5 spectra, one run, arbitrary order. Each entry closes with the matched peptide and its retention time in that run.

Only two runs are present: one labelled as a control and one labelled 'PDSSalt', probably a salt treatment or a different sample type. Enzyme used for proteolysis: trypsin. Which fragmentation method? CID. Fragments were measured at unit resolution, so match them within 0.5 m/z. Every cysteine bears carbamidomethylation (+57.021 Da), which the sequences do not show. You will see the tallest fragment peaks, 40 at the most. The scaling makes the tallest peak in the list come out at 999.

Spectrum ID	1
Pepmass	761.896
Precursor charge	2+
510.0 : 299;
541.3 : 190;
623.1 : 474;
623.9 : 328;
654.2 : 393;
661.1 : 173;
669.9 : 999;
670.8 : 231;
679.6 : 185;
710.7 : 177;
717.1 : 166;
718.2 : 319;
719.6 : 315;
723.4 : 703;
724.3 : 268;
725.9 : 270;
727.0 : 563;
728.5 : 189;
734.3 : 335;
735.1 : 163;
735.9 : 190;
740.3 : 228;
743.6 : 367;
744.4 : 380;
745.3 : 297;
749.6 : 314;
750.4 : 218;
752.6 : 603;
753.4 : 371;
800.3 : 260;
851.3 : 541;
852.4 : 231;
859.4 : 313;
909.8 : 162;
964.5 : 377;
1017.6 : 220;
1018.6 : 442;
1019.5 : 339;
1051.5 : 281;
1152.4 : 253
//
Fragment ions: 723.4 -> y7; 851.3 -> y8; 964.5 -> y9; 1051.5 -> y10; 669.9 -> y12²⁺; 800.3 -> b7; 541.3 -> b5-H2O; 752.6 -> p-H2O²⁺; 724.3 -> y7 isotope; 852.4 -> y8 isotope
Top hit: AIWTSIQGDLSGFK
Assignment confidence: 99%
tR = 73.3 min

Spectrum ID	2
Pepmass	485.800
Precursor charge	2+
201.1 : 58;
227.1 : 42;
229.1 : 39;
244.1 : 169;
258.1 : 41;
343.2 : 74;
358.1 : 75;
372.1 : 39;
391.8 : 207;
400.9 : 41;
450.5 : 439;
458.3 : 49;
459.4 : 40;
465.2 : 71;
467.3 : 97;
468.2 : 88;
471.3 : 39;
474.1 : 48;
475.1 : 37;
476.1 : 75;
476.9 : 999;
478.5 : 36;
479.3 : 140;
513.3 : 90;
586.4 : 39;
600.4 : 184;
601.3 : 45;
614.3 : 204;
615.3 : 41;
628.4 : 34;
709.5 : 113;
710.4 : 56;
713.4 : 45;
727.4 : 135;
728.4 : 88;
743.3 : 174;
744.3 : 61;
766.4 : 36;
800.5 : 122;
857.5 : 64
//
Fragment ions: 244.1 -> y2; 513.3 -> y5; 600.4 -> y6; 713.4 -> y7; 800.5 -> y8; 400.9 -> y8²⁺; 857.5 -> y9; 258.1 -> b3; 458.3 -> b5; 628.4 -> b7; 727.4 -> b8; 227.1 -> y2-NH3; 391.8 -> y8-H2O²⁺; 709.5 -> b8-H2O; 476.9 -> p-H2O²⁺; 601.3 -> y6 isotope; 710.4 -> b8-H2O isotope
Top hit: LGSLSGLVPK
Assignment confidence: 99%
tR = 49.5 min

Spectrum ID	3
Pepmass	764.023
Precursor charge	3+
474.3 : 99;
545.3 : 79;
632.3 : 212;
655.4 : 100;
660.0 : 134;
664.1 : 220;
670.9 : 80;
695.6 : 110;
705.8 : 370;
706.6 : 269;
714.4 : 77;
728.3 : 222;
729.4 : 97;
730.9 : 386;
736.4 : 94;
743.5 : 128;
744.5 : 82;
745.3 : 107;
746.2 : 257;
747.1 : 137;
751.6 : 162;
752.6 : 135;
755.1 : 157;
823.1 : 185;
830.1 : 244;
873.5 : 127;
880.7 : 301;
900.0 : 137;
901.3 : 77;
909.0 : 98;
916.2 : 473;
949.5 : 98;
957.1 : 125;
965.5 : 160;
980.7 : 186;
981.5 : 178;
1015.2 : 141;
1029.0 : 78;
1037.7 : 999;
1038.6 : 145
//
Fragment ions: 474.3 -> y4; 545.3 -> y5; 632.3 -> y6; 660.0 -> y12²⁺; 695.6 -> y13²⁺; 730.9 -> y14²⁺; 823.1 -> y16²⁺; 880.7 -> y17²⁺; 916.2 -> y18²⁺; 980.7 -> y19²⁺; 1037.7 -> y20²⁺; 655.4 -> b13²⁺; 873.5 -> b17²⁺; 909.0 -> b18²⁺; 965.5 -> b19²⁺; 1015.2 -> b20²⁺; 900.0 -> b18-H2O²⁺; 830.1 -> b16²⁺ or b8
Top hit: SENEADLAAAHEAGYESALVSR
Assignment confidence: 99%
tR = 50.2 min

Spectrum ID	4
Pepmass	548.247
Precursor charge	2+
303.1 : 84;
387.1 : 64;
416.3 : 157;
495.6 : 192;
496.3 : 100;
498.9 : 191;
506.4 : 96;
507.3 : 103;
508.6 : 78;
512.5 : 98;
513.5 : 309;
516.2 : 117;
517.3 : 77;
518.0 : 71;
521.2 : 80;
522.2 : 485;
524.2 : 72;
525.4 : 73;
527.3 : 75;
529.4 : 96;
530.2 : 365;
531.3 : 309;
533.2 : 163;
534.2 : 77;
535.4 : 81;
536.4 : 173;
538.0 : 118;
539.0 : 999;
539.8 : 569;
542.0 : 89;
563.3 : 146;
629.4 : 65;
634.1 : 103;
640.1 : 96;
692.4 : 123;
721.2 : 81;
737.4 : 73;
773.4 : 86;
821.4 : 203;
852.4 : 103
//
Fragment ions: 303.1 -> y2; 416.3 -> y3; 563.3 -> y4; 692.4 -> y5; 821.4 -> y6; 533.2 -> b4; 387.1 -> b3-NH3; 516.2 -> b4-NH3; 539.0 -> p-H2O²⁺; 534.2 -> b4 isotope
Top hit: CNEEFLQR
Assignment confidence: 99%
tR = 31.8 min

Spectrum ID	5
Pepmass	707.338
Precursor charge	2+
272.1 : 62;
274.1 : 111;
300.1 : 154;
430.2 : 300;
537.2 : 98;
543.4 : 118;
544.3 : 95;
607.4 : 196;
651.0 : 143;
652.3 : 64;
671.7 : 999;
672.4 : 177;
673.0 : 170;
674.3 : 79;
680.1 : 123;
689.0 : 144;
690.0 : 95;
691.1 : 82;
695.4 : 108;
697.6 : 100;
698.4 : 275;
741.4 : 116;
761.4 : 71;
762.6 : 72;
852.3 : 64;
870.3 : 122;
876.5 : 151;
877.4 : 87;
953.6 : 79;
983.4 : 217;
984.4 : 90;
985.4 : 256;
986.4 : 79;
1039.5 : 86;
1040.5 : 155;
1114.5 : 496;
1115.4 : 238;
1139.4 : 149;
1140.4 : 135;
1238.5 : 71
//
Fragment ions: 537.2 -> y4; 741.4 -> y6; 870.3 -> y7; 985.4 -> y8; 1114.5 -> y9; 651.0 -> y10²⁺; 300.1 -> b2; 852.3 -> y7-H2O; 272.1 -> a2; 698.4 -> p-H2O²⁺; 986.4 -> y8 isotope; 1115.4 -> y9 isotope
Top hit: IWEDEGFNYIK
Assignment confidence: 99%
tR = 61.3 min